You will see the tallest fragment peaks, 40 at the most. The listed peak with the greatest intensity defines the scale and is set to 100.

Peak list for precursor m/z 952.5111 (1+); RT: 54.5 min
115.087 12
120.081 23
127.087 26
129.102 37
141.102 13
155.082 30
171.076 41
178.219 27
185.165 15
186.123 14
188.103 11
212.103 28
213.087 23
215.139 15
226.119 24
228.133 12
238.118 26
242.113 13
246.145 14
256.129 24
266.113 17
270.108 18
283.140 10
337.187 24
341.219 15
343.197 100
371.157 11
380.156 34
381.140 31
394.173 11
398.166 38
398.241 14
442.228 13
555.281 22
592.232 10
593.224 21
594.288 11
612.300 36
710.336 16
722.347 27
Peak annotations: 246.145 is y2; 343.197 is y3; 555.281 is y5; 612.300 is y6; 341.219 is b3; 398.241 is b4; 228.133 is y2-18; 594.288 is y6-18; 722.347 is y7-18; 185.165 is a2; 270.108 is GPD internal; 283.140 is QGP internal; 398.166 is QGPD internal
Likeliest peptide: IVQGPDPNL - near certain, 98%
Elemental formula: C42H69N11O14; Mass error: +1.3 ppm; Intensity explained: 37%; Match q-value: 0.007; Source protein: OCIA domain-containing protein 1 (OCIAD1, Q9NX40); Protein's organism: Homo sapiens; Neutral mass: 951.504 Da; Stretches of unproven order: I1-Q3, P5-D6, N8-L9

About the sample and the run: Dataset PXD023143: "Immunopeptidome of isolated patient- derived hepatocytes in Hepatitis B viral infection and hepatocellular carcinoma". The sample was prepared from Homo sapiens. Sample conditions: extract: HLA-I bound peptides (immunoprecipitation). Was there a digestion step? No, the peptides were measured without protease treatment. Instrument: Orbitrap Fusion Lumos; fragmentation: HCD.